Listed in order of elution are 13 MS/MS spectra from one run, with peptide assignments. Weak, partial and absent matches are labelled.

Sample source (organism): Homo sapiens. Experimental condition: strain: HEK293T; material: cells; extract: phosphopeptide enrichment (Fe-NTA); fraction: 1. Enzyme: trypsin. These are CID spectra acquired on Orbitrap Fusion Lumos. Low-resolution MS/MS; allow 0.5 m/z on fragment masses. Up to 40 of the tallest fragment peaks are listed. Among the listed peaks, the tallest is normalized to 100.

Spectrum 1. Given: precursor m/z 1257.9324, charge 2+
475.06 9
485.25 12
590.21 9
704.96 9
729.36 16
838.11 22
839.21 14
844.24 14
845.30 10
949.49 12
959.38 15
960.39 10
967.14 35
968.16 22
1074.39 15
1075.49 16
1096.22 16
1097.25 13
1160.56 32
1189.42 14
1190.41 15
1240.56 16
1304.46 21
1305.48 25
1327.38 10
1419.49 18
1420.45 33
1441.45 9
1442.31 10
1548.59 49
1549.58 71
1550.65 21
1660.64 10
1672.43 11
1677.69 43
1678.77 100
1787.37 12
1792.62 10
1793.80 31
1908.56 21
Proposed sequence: (+229.16)-LAADEDDDDDDEEDDDEDDD
Confidence in the match: firm, 99%
Other possibilities: none found
Matched intensity: 46%; Cleavages seen: 11 of 19; Protein match: Nucleophosmin (NPM1, P06748); Order taken from the database: L1-A3, D4-E5, D15-D20
Identified fragments:
| m/z | ion |
|---|---|
| 1548.59 | b12+ |
| 1677.69 | b13+ |
| 967.14 | y8+ |
| 838.11 | y7+ |
| 968.16 | y8+ isotope |
| 1304.46 | b10+ |
| 1419.49 | b11+ |
| 1096.22 | y9+ |
| 729.36 | b5+ |
| 1074.39 | b8+ |
| 959.38 | b7+ |
| 1189.42 | b9+ |
| 839.21 | y7+ isotope |
| 844.24 | b6+ |
| 1097.25 | y9+ isotope |
| 485.25 | b3+ |
| 1792.62 | b14+ |
| 1442.31 | y12+ isotope |
| 960.39 | b7+ isotope |
| 1441.45 | y12+ |
| 475.06 | y4-H2O+ |

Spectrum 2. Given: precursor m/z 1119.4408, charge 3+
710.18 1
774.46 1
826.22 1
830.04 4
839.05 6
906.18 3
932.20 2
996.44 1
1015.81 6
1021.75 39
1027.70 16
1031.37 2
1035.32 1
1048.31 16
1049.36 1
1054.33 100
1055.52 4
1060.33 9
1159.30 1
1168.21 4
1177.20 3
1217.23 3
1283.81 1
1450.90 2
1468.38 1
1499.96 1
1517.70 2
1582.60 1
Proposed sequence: (+229.16)-GRS(+79.97)T(+79.97)DEYS(+79.97)EADEEEEEEEGK(+229.16)PSR
Confidence in the match: tentative, 55%
Other possibilities: (+229.16)-GRS(+79.97)TDEY(+79.97)S(+79.97)EADEEEEEEEGK(+229.16)PSR, speculative, 10%; (+229.16)-GRS(+79.97)T(+79.97)DEY(+79.97)SEADEEEEEEEGK(+229.16)PSR, speculative, 5%
Positional isomers that this scan does not fully resolve.
Identified fragments (first sequence):
| m/z | ion |
|---|---|
| 839.05 | y12++ |
| 830.04 | y12-H2O++ |
| 1217.23 | y18-H2O++ |
| 1177.20 | y18-H3PO4++ |
| 906.18 | b5+ |
| 1582.60 | b11-H3PO4+ |

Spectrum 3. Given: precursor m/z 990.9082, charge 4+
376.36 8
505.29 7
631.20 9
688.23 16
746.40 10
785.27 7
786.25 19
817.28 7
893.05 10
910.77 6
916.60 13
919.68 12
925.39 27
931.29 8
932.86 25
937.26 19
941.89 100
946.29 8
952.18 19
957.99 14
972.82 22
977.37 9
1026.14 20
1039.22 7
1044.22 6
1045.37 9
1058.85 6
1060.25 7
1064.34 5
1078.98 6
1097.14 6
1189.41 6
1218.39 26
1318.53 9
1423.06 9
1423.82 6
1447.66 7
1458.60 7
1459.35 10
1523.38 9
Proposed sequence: (+229.16)-EEEEGQEEEEEEDEGAK(+229.16)S(+79.97)DQAEEGGS(+79.97)EK(+229.16) selected as M+1
Confidence in the match: firm, 99%
Other possibilities: none found
Matched intensity: 58%; Cleavages seen: 15 of 27; Protein match: Neurofilament medium polypeptide (NEFM, P07197); Order taken from the database: E1-E4, G5-Q6, E11-G15, S18-Q20, G24-S26
Identified fragments:
| m/z | ion |
|---|---|
| 941.89 | y12++ |
| 1218.39 | b17++ |
| 786.25 | y5+ |
| 688.23 | y5-H3PO4+ |
| 893.05 | y12-H3PO4++ |
| 746.40 | b4+ |
| 1423.06 | b20++ |
| 1523.38 | b22++ |
| 631.20 | y4-H3PO4+ or y10-H3PO4++ |
| 977.37 | y13++ |
| 1318.53 | b9+ |
| 376.36 | y1+ |
| 931.29 | b6+ |
| 946.29 | y7-H3PO4+ |
| 1458.60 | b21++ |
| 785.27 | b5-H2O+ |
| 817.28 | y6-H3PO4+ |
| 1447.66 | b10+ |
| 1060.25 | b7+ |
| 505.29 | y2+ |
| 1044.22 | y7+ |
| 1189.41 | b8+ |
| 1078.98 | y16-H3PO4++ |

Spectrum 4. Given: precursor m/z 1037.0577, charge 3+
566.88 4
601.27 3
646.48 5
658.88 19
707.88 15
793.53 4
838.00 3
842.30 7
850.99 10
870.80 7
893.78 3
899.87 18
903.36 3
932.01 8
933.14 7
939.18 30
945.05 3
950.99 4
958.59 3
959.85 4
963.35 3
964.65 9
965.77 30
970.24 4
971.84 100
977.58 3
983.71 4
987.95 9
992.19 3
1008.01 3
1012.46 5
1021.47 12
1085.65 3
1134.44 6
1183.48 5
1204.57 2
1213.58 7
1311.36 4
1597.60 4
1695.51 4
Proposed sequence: (+229.16)-DWDK(+229.16)ES(+79.97)DGPDDSRPESASDS(+79.97)DT(+79.97)
Confidence in the match: speculative, 20%
Other possibilities: (+229.16)-DWDK(+229.16)ES(+79.97)DGPDDSRPESAS(+79.97)DSDT(+79.97), speculative, 15%; (+229.16)-DWDK(+229.16)ES(+79.97)DGPDDSRPES(+79.97)ASDSDT(+79.97), speculative, 15%; (+229.16)-DWDK(+229.16)ES(+79.97)DGPDDSRPESAS(+79.97)DS(+79.97)DT, speculative, 10%
Positional isomers that this scan does not fully resolve.
Identified fragments (first sequence):
| m/z | ion |
|---|---|
| 658.88 | b7-H3PO4++ |
| 899.87 | b11++ |
| 707.88 | b7++ |
| 1021.47 | b13++ or b14-H3PO4++ |
| 850.99 | b11-H3PO4++ |
| 1134.44 | b15++ |
| 1012.46 | b13-H2O++ |
| 646.48 | b3+ |
| 1183.48 | y19-H3PO4++ |
| 1597.60 | y15-H3PO4+ |
| 793.53 | b10-H3PO4++ |
| 970.24 | y9-H3PO4+ |
| 1311.36 | y11+ |
| 1695.51 | y15+ |
| 566.88 | b5++ |
| 1085.65 | b15-H3PO4++ |
| 601.27 | b6-H3PO4++ |
| 1204.57 | b17-H2O++ |

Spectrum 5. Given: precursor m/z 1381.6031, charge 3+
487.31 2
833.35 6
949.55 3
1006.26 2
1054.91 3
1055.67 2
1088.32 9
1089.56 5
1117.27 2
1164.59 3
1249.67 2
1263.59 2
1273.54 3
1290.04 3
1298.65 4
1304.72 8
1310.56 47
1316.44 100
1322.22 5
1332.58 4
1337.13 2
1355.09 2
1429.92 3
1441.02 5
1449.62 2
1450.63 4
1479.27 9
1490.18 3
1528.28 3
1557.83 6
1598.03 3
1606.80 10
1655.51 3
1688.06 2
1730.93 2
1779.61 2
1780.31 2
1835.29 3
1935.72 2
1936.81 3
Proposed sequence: (+229.16)-EQPEMEDANS(+79.97)EK(+229.16)S(+79.97)INEEN(+0.98)GEVSEDQSQNK(+229.16)
Confidence in the match: good, 85%
Other possibilities: (+229.16)-EQPEMEDANS(+79.97)EK(+229.16)S(+79.97)IN(+0.98)EENGEVSEDQSQNK(+229.16), speculative, 5%
Matched intensity: 25%; Cleavages seen: 10 of 28; Protein match: Serine/threonine-protein kinase PRP4 homolog (PRP4K, Q13523); Order taken from the database: E1-Q2, P3-D7, A8-N9, S10-I14, N15-E17, G19-E20, S22-E23, Q25-K29
Identified fragments (first sequence):
| m/z | ion |
|---|---|
| 1606.80 | b24-H3PO4++ |
| 1088.32 | b7+ |
| 1479.27 | y22-H3PO4++ |
| 833.35 | y5+ |
| 1298.65 | b18-H3PO4++ |
| 1598.03 | b23++ |
| 1164.59 | y8+ |
| 1528.28 | y22++ |
| 1490.18 | b21++ |
| 1835.29 | b28-H3PO4++ |
| 1936.81 | y15+ |
| 1290.04 | b17++ |
| 1054.91 | b14-H3PO4++ |
| 1273.54 | b9+ |
| 1655.51 | b24++ |
| 1449.62 | y11+ |
| 487.31 | b2+ |
| 1263.59 | y9+ |

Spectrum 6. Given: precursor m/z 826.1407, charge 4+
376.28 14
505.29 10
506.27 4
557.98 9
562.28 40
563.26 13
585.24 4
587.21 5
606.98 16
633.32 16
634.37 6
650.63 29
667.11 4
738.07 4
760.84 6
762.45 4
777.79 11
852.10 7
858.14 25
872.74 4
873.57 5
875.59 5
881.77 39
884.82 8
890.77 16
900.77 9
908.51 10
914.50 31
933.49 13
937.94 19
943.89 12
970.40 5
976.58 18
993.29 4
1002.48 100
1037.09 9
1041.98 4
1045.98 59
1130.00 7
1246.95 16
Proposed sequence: (+229.16)-EDLPAEN(+0.98)GETK(+229.16)TEESPAS(+79.97)DEAGEK(+229.16)
Confidence in the match: good, 90%
Other possibilities: none found
Matched intensity: 51%; Cleavages seen: 10 of 23; Protein match: Non-histone chromosomal protein HMG-14 (HMGN1, P05114); Order taken from the database: E1-L3, P4-E13, P16-A17, S18-D19
Identified fragments:
| m/z | ion |
|---|---|
| 1002.48 | b14++ |
| 1045.98 | b15++ |
| 562.28 | y3+ |
| 937.94 | b13++ |
| 633.32 | y4+ |
| 606.98 | y9++ |
| 376.28 | y1+ |
| 563.26 | y3+ isotope |
| 505.29 | y2+ |
| 1130.00 | b17++ |
| 634.37 | y4+ isotope |
| 587.21 | b3+ |
| 762.45 | y5+ |
| 506.27 | y2+ isotope |

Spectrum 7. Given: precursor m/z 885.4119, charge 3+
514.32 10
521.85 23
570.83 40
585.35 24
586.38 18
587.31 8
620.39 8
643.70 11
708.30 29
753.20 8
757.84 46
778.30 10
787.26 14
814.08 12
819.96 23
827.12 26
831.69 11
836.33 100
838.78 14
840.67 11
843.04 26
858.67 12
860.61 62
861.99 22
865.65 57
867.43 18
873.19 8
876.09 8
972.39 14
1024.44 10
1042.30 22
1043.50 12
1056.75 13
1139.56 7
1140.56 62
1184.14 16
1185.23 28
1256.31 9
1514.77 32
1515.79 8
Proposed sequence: (+229.16)-GQEADLEAGGEEVPEAN(+0.98)GS(+79.97)AGK(+229.16)
Confidence in the match: good, 85%
Other possibilities: none found
Matched intensity: 35%; Cleavages seen: 5 of 21; Protein match: Cell growth-regulating nucleolar protein (LYAR, Q9NX58); Order taken from the database: G1-E7, A8-G9, G10-E11, P14-K22
Identified fragments:
| m/z | ion |
|---|---|
| 1140.56 | y9+ |
| 757.84 | b13++ |
| 570.83 | y9++ |
| 1514.77 | b13+ |
| 708.30 | b12++ |
| 521.85 | y9-H3PO4++ |
| 861.99 | b15-H2O++ |
| 972.39 | b7+ |
| 643.70 | b11++ |
| 778.30 | y13++ |
| 620.39 | y10++ |
| 1515.79 | b13+ isotope |
| 1139.56 | b10-H2O+ |

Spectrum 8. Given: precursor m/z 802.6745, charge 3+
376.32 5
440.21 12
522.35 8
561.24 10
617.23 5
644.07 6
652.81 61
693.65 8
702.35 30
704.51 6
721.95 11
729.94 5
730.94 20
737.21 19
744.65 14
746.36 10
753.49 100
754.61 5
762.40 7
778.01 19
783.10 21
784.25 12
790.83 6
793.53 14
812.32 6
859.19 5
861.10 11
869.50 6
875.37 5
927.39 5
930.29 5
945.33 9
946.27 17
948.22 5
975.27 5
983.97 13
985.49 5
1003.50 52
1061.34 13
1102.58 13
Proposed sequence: (+229.16)-EDEEESLNEVGYDDIGGC(+47.98)R
Confidence in the match: speculative, 35%
Other possibilities: none found
Identified fragments:
| m/z | ion |
|---|---|
| 652.81 | b9++ |
| 1003.50 | y9+ or b16-H2O++ |
| 702.35 | b10++ |
| 783.10 | y7+ |
| 730.94 | b11++ |
| 946.27 | y8+ |
| 983.97 | b15++ |
| 1102.58 | y10+ |
| 1061.34 | b7+ |
| 784.25 | y7+ isotope |
| 440.21 | y4+ |
| 861.10 | b5+ or b13-H2O++ |
| 721.95 | b11-H2O++ |
| 812.32 | b12++ |
| 948.22 | b6+ |
| 927.39 | b14++ |
| 729.94 | y13++ |
| 930.29 | b6-H2O+ |

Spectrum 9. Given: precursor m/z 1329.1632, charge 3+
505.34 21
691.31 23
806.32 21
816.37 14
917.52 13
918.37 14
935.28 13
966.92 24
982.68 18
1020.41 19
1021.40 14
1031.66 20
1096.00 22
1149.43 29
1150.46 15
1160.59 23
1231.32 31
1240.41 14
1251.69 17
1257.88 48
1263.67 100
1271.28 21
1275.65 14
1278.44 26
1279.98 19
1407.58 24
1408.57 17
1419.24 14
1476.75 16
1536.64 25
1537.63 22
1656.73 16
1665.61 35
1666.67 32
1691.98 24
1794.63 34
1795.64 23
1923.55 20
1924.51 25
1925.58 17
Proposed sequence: (+229.16)-LDNEDGFEEEEEEEEEM(+15.99)T(+79.97)DES(+79.97)EEDGEEK(+229.16) selected as M+1
Confidence in the match: firm, 99%
Other possibilities: none found
Matched intensity: 79%; Cleavages seen: 15 of 27; Protein match: Claspin (CLSPN, Q9HAW4); Order taken from the database: L1-D5, G6-F7, E16-E20, S21-E22, G25-E26, E27-K28
Identified fragments:
| m/z | ion |
|---|---|
| 1263.67 | b19-H3PO4++ |
| 1665.61 | b12+ |
| 1794.63 | b13+ |
| 1666.67 | b12+ isotope |
| 1231.32 | y8+ |
| 1149.43 | b8+ |
| 1278.44 | b9+ |
| 1924.51 | b14+ isotope |
| 1536.64 | b11+ |
| 1407.58 | b10+ |
| 966.92 | y13++ |
| 1691.98 | b26-H3PO4++ |
| 1160.59 | y16++ |
| 1795.64 | b13+ isotope |
| 691.31 | y4+ |
| 1096.00 | y15++ |
| 1537.63 | b11+ isotope |
| 806.32 | y5+ |
| 505.34 | y2+ |
| 1923.55 | b14+ |
| 1031.66 | y14++ |
| 1020.41 | b7+ |
| 1408.57 | b10+ isotope |
| 1476.75 | b22-H3PO4++ |
| 1150.46 | b8+ isotope |
| 816.37 | b5+ |
| 918.37 | y6-NH3+ |
| 1021.40 | b7+ isotope |
| 1240.41 | y18-H3PO4++ |
| 935.28 | y6+ |

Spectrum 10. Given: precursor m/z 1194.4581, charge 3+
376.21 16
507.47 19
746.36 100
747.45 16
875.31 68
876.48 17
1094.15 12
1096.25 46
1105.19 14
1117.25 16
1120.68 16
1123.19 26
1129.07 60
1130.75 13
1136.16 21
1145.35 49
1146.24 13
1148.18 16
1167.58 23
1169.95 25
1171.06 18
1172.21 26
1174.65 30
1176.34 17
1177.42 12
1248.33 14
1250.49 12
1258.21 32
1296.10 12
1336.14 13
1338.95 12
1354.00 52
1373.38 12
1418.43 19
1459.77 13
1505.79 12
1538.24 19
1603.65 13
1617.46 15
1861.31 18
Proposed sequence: (+229.16)-DDS(+79.97)EEDEEDDEDEDEDEDEIEPAAMK(+229.16)
Confidence in the match: good, 90%
Other possibilities: none found
Matched intensity: 57%; Cleavages seen: 10 of 25; Protein match: Nucleolin (NCL, P19338); Order taken from the database: D1-E7, D10-E11, D12-E13, D14-D18, E19-I20, P22-A24
Identified fragments:
| m/z | ion |
|---|---|
| 746.36 | y5+ |
| 875.31 | y6+ |
| 1129.07 | b7+ |
| 1354.00 | b20++ |
| 1096.25 | y17-H2O++ or y17-NH3++ |
| 1258.21 | b8+ |
| 1538.24 | b24++ |
| 1418.43 | b21++ |
| 1861.31 | b13+ |
| 876.48 | y6+ isotope |
| 376.21 | y1+ |
| 747.45 | y5+ isotope |
| 1117.25 | y8+ |
| 1617.46 | b11+ |
| 1248.33 | b19-H3PO4++ |
| 1105.19 | y17++ |
| 1603.65 | b25++ |
| 1373.38 | b9+ |

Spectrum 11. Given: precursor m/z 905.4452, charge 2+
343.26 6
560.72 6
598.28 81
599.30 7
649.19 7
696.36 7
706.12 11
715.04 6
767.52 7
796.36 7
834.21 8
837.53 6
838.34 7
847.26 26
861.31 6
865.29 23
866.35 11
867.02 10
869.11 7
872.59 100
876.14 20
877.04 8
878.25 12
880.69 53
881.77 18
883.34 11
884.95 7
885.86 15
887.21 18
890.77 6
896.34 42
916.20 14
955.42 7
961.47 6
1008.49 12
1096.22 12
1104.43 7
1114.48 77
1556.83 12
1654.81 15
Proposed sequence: (+229.16)-LTAT(+79.97)PTPLGGMTGFH
Confidence in the match: good, 90%
Other possibilities: (+229.16)-LT(+79.97)ATPTPLGGMTGFH, speculative, 10%
Positional isomers that this scan does not fully resolve.
Matched intensity: 44%; Cleavages seen: 6 of 14; Protein match: Splicing factor 3B subunit 1 (SF3B1, O75533); Order taken from the database: T2-T4, P5-T6, P7-L8, G10-F14
Identified fragments (first sequence):
| m/z | ion |
|---|---|
| 598.28 | b4-H3PO4+ |
| 1114.48 | y11+ |
| 896.34 | p-H2O++ |
| 876.14 | b6-H2O+ |
| 1654.81 | b14+ |
| 916.20 | y9+ |
| 1556.83 | b14-H3PO4+ |
| 706.12 | y7+ |
| 877.04 | b6-H2O+ isotope |
| 1104.43 | b8+ |
| 649.19 | y6+ |
| 796.36 | b6-H3PO4+ |
| 696.36 | b4+ |
| 343.26 | b1+ |

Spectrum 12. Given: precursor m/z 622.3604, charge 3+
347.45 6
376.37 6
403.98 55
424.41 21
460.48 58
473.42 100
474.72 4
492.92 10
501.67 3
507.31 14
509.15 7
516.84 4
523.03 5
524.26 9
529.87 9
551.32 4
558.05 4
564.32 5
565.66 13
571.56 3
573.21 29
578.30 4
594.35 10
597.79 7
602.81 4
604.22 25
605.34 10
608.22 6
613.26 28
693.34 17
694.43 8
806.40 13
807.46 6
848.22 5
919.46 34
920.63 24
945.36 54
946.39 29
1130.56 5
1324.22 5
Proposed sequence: (+229.16)-VPPAVIIPPAAPLS(+79.97)GR selected as M+1
Confidence in the match: good, 90%
Other possibilities: none found
Matched intensity: 67%; Cleavages seen: 5 of 15; Protein match: Serine/threonine-protein kinase WNK1 (WNK1, Q9H4A3); Order taken from the database: V1-A4, P9-R16
Identified fragments:
| m/z | ion |
|---|---|
| 473.42 | y9++ |
| 460.48 | b7++ |
| 403.98 | b6++ |
| 945.36 | y9+ |
| 919.46 | b7+ |
| 946.39 | y9+ isotope |
| 920.63 | b7+ isotope |
| 424.41 | y9-H3PO4++ or y8++ |
| 693.34 | b5+ |
| 806.40 | b6+ |
| 594.35 | b4+ |
| 529.87 | y10++ |
| 694.43 | b5+ isotope |
| 807.46 | b6+ isotope |
| 848.22 | y8+ |

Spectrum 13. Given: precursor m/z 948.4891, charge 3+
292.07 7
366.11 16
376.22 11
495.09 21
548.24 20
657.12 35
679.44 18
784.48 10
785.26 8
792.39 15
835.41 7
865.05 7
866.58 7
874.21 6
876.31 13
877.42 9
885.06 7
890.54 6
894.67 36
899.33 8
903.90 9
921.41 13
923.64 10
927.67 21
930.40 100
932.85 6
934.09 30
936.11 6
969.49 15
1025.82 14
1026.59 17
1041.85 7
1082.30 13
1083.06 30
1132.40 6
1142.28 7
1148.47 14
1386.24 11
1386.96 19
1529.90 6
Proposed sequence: (+229.16)-S(+79.97)INPDEAVAYGAAVQAAILMGDK(+229.16) selected as M+1
Confidence in the match: speculative, 30%
Other possibilities: (+229.16)-SINPDEAVAY(+79.97)GAAVQAAILMGDK(+229.16) selected as M+1, speculative, 25%
Positional isomers that this scan does not fully resolve.
Identified fragments (first sequence):
| m/z | ion |
|---|---|
| 930.40 | y17-H2O++ |
| 934.09 | b16++ |
| 548.24 | y3+ |
| 679.44 | y4+ |
| 969.49 | b17++ |
| 792.39 | y5+ |
| 1025.82 | b18++ |
| 1148.47 | b20++ |
| 1082.30 | b19++ |
| 376.22 | y1+ |
| 903.90 | y16++ |
| 885.06 | b16-H3PO4++ |